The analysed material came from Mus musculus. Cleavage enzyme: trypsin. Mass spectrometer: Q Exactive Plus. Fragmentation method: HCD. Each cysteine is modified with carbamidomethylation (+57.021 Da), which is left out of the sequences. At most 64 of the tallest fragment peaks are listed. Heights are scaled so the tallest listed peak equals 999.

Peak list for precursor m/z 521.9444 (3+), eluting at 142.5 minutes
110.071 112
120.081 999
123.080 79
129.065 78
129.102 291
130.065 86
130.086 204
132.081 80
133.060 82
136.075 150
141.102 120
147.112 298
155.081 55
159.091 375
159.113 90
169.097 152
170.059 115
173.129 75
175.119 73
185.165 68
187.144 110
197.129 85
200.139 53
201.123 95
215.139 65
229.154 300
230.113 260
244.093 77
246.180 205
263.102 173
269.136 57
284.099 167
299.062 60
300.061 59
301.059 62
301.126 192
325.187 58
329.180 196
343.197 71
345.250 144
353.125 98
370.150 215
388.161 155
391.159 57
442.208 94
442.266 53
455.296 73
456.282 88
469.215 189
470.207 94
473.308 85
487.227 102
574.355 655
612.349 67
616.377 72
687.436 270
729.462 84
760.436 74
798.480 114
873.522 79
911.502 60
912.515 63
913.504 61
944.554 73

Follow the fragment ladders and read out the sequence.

Since the precursor at m/z 521.9444 has charge 3+, its neutral mass is 1562.811 Da.

y series from the C-terminal end, starting value H2O + H+ (19.018):
y1 147.112: +128.094 = K
y2 246.180: +99.068 = V
y3 345.250: +99.070 = V
y4 473.308: +128.058 = Q
y5 574.355: +101.047 = T
y6 687.436: +113.081 = L/I
From the end of the y ladder to the whole peptide (MH+): 876.38 = a gap that this step does not resolve

In the b series, reading runs from the N-terminus and begins at a proton (1.007):
b2 301.126: +300.119 = possibly H + Y, or N + W (order not shown)
b3 388.161: +87.035 = S
b4 487.227: +99.066 = V

Joining the ladders at b 487.227 and y 687.436: 390.16 = a gap that this step does not resolve

What the steps support is <300.119>SV<390.16>LTQVVK; they leave the rest open. Each L may be isoleucine.

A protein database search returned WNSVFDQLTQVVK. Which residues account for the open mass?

The gap of 300.119 is WN, calculated 300.122.
The gap of 390.16 is FDQ, calculated 390.154.
Total: 1562.809 Da calculated, 1562.811 Da from the precursor.

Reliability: 99%
Peak assignments: Imm-F = 120.081, y(1)-H2O+ = 129.102, y(1)-NH3+ = 130.086, y(1)+ = 147.112, Imm-W = 159.091, y(3)++ = 173.129, int(LT-CO) = 187.144, int(LT-H2O) = 197.129, int(LT) = 215.139, y(2)-NH3+ = 229.154, int(TQ) = 230.113, int(DQ) = 244.093, y(2)+ = 246.180, int(FD) = 263.102, b(2)-NH3+ = 284.099, b(2)+ = 301.126, int(QLT-H2O) = 325.187, int(TQV) = 329.180, int(QLT) = 343.197, y(3)+ = 345.250, b(3)-H2O+ = 370.150, b(3)+ = 388.161, int(FDQ) = 391.159, int(LTQV) = 442.266, y(4)-H2O+ = 455.296, y(4)-NH3+ = 456.282, b(4)-H2O+ = 469.215, b(4)-NH3+ = 470.207, y(4)+ = 473.308, b(4)+ = 487.227, y(5)+ = 574.355, y(6)+ = 687.436, y(7)-NH3+ = 798.480, y(8)-H2O+ = 912.515, y(8)-NH3+ = 913.504